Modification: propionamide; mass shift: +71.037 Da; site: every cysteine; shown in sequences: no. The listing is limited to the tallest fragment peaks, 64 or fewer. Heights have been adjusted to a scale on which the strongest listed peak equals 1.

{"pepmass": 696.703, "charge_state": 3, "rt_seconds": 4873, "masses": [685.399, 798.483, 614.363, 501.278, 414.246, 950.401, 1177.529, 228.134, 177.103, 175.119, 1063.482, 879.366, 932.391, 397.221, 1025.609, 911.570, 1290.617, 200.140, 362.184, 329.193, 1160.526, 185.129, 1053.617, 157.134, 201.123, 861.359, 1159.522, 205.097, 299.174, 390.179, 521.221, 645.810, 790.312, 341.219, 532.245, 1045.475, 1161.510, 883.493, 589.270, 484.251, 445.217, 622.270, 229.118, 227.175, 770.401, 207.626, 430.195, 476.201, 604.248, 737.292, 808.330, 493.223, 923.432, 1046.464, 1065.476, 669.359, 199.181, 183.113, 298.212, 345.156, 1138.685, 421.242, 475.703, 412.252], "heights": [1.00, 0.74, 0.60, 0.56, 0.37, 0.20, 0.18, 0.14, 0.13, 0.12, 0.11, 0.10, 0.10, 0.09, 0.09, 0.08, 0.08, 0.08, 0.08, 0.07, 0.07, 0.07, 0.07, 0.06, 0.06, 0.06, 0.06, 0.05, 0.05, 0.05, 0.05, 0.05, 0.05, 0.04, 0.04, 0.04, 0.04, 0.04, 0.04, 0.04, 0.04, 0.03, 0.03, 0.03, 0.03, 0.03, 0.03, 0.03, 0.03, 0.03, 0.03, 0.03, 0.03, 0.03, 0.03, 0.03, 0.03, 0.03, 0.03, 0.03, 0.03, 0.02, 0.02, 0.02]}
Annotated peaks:
ion	m/z
y1 +R	175.119
y4 +PAA	414.246
y4 2+	207.626
y5 +S	501.278
y6 +L	614.363
y7 +A	685.399
y8 +L	798.483
y9 +I	911.570
y10 +N	1025.609
y11 +L	1138.685
b2 +GF	205.097
b5 +GGA	390.179
b6 +M	521.221
b7 +T	622.270
b8 +D	737.292
b9 +A	808.330
b10 +A	879.366
b11 +A	950.401
b12 +L	1063.482
b13 +N	1177.529
b14 +I	1290.617
y4-NH3	397.221
y5-NH3	484.251
y6-NH3 2+	299.174
b9-H2O	790.312
b10-H2O	861.359
b11-H2O	932.391
b12-H2O	1045.475
b13-H2O	1159.522
a2	177.103
a5	362.184
a6	493.223
int. AL-CO	157.134
int. LS-H2O	183.113
int. AL	185.129
int. IL-CO	199.181
int. LN-CO	200.140
int. LS	201.123
int. IL	227.175
int. LN	228.134
int. ILA	298.212
int. LNI	341.219
b13-H2O isotope	1160.526
Candidate: GFGGAMTDAAALNILALSPAAR
Match probability: 0.99
Elemental formula: C91H150N26O28S
Cleavages seen: 16 of 21
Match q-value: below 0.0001
Organism: Bos taurus
Observed mass: 2087.087 Da
Residues whose order the peaks leave open: G1-F2, G3-A5, P19-A21

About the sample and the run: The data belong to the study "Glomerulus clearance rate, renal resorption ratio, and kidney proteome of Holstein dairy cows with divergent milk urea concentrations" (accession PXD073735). Derived from Bos taurus. Protein cleavage by trypsin. MS instrument: Q Exactive HF.